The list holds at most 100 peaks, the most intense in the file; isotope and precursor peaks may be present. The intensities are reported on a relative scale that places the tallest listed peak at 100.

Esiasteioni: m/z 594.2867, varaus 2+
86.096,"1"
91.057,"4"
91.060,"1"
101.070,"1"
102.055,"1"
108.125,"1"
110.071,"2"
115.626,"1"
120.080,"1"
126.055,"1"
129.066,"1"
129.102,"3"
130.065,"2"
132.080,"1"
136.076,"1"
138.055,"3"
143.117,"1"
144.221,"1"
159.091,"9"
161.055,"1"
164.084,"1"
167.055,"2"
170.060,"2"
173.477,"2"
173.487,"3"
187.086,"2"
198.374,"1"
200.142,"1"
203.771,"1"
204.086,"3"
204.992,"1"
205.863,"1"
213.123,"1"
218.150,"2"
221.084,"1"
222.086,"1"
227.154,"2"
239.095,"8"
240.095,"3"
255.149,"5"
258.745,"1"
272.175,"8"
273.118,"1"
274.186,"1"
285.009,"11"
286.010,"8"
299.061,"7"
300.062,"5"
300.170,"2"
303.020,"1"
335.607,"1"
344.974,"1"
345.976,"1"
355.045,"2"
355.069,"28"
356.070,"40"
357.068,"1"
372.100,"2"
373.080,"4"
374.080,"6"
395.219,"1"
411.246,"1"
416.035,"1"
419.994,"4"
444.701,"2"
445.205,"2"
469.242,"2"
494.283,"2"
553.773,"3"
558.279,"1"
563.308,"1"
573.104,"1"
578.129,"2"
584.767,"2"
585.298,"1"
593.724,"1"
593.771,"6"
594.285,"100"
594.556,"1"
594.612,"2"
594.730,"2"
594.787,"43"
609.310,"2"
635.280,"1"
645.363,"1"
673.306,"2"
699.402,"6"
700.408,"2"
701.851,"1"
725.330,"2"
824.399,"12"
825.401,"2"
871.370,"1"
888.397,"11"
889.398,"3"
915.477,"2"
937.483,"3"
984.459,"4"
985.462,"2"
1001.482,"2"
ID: WLSQDM(ox)HRV (99%)
Modified residues: oxidation on M6
Intensity explained: 39%
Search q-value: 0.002
From protein: Exportin-5 (XPO5, Q9HAV4)
Peaks accounted for:
immonium L/I 86.096
immonium Q 101.070
immonium H 110.071
immonium W 159.091
a2 272.175
y2 274.186
b2 300.170
y3 411.246
y7++ 444.701
y7++ M+1 445.205
y4-CH4SO 494.283
y4 558.279
p++ 594.285
y5-CH4SO 609.310
y5 673.306
y7-CH4SO 824.399
y7-CH4SO M+1 825.401
y7-NH3 871.370
y7 888.397
y7 M+1 889.398
y8-CH4SO 937.483
y8-NH3 984.459
y8-NH3 M+1 985.462
y8 1001.482

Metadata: The biological source of the sample is Homo sapiens. Experimental condition: run type: fraction series; strain: SK-N-MC expressing HLA-A*02:01; material: cells; health: Ewing sarcoma; treatment: interferon gamma; dose: 100 IU/mL; time: 24 h; extract: HLA class I peptides (bb7.2 immunoprecipitation); fraction: 8. Protease treatment was omitted before the peptides were measured. Fragment spectra were generated by HCD and measured on Orbitrap Fusion.